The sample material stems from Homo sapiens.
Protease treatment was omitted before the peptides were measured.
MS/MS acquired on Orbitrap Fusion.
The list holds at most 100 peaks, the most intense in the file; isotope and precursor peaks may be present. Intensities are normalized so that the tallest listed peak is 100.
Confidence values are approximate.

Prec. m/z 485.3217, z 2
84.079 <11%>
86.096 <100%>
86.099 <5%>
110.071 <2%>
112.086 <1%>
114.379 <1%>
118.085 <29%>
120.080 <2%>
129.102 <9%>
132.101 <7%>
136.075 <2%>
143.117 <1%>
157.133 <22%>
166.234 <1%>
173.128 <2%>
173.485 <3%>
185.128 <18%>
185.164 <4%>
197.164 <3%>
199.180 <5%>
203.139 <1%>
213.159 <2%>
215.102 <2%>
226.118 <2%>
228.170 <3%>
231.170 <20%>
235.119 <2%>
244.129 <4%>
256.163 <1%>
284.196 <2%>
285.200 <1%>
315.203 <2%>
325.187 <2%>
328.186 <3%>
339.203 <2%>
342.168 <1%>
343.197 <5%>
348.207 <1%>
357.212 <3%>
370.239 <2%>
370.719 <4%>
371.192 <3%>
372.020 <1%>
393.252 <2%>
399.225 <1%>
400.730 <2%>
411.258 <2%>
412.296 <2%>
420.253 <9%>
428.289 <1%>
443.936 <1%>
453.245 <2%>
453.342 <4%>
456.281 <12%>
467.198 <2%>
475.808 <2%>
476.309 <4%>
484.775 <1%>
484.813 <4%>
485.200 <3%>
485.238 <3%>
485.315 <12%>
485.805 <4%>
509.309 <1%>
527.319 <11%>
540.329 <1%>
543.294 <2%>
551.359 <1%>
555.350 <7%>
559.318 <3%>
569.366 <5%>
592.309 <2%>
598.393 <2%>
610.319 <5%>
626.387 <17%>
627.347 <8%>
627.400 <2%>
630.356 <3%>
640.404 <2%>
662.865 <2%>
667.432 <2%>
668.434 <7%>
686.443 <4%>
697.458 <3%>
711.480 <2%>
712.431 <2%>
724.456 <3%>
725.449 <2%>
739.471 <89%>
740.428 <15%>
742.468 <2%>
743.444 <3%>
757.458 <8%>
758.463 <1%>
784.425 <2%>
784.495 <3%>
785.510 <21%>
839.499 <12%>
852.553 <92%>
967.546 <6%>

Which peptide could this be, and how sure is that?
- AIVKDVLLV (prob. 99%)

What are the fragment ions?
86.096 = imm L/I | 118.085 = y1 | 157.133 = a2 | 185.128 = b2 | 213.159 = y2-H2O | 215.102 = DV internal | 228.170 = VK internal | 231.170 = y2 | 244.129 = KD internal | 284.196 = b3 | 328.186 = DVL internal | 343.197 = VKD internal | 370.239 = b7 2+ | 412.296 = b4 | 456.281 = IVKD internal | 476.309 = parent-H2O 2+ | 509.309 = b5-H2O | 527.319 = b5 | 598.393 = a6 | 626.387 = b6 | 668.434 = y6-H2O | 686.443 = y6 | 739.471 = b7 | 785.510 = y7 | 852.553 = b8

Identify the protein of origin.
Cytoplasmic dynein 1 heavy chain 1 (DYNC1H1, Q14204), residues 1444 to 1452.

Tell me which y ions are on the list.
y1, y2, y6 and y7.

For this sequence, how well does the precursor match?
With a calculated m/z of 485.3208, the error comes to +1.9 ppm.

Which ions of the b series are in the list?
b2, b3, b4, b5, b6, b7 and b8.